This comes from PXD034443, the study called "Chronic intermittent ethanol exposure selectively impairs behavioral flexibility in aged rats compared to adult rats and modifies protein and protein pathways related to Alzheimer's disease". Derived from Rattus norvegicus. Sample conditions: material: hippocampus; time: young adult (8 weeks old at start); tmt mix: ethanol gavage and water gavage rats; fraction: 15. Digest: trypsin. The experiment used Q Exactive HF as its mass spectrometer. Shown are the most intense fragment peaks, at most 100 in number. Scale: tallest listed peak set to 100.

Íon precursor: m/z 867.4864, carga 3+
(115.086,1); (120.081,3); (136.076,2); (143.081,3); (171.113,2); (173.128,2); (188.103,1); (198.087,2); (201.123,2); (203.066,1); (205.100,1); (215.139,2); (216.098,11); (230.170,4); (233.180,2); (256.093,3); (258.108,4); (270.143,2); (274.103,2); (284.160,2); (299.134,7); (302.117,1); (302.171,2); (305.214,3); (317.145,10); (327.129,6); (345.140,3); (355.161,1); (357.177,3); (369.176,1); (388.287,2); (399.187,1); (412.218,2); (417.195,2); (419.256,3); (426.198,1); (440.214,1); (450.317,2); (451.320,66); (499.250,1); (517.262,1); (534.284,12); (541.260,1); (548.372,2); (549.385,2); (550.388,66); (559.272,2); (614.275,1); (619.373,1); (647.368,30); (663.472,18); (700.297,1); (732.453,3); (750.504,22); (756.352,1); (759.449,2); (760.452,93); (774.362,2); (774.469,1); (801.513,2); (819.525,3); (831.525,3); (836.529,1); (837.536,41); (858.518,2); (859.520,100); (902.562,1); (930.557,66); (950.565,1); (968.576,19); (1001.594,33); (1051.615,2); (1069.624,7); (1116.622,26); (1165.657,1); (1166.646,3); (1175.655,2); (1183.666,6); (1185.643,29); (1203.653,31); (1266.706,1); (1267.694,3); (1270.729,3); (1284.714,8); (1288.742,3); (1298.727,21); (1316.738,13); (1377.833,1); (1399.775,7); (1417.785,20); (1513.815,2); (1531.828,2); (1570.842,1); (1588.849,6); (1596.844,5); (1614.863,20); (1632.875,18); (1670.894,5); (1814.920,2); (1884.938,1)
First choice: [TMTpro]-NDLLVAADSITNTMSSLVK[TMTpro] (prob. 0.99)
Precursor error: -0.5 ppm | Intensity explained: 92% | Bond coverage: 18 of 18 | Residues the ladder does not order: none
Identified fragments: 115.086 internal AA-CO; 143.081 internal AA; 171.113 internal VA; 173.128 internal SI-CO; 188.103 internal TN-CO; 198.087 internal TN-H2O; 201.123 internal SI; 203.066 internal DS; 215.139 internal IT; 216.098 internal TN; 256.093 internal ADS-H2O; 258.108 internal AAD; 274.103 internal ADS; 284.160 internal SIT-H2O; 299.134 internal TNT-H2O; 302.171 internal SIT; 305.214 intact tag; 317.145 internal TNT; 345.140 internal AADS; 357.177 internal VAAD; 417.195 internal DSIT; 419.256 b1; 451.320 y1; 517.262 b2-NH3; 534.284 b2; 550.388 y2; 619.373 a3; 647.368 b3; 663.472 y3; 732.453 a4; 750.504 y4; 760.452 b4; 819.525 y5-H2O; 831.525 a5; 837.536 y5; 859.520 b5; 902.562 a6; 930.557 b6; 950.565 y6-H2O; 968.576 y6; 1001.594 b7; 1051.615 y7-H2O; 1069.624 y7; 1116.622 b8; 1165.657 y8-H2O; 1166.646 y8-NH3; 1175.655 a9; 1183.666 y8; 1185.643 b9-H2O; 1203.653 b9; 1266.706 y9-H2O; 1267.694 y9-NH3; 1284.714 y9; 1288.742 a10; 1298.727 b10-H2O; 1316.738 b10; 1399.775 b11-H2O; 1417.785 b11; 1513.815 b12-H2O; 1531.828 b12; 1614.863 b13-H2O; 1632.875 b13; 1670.894 y13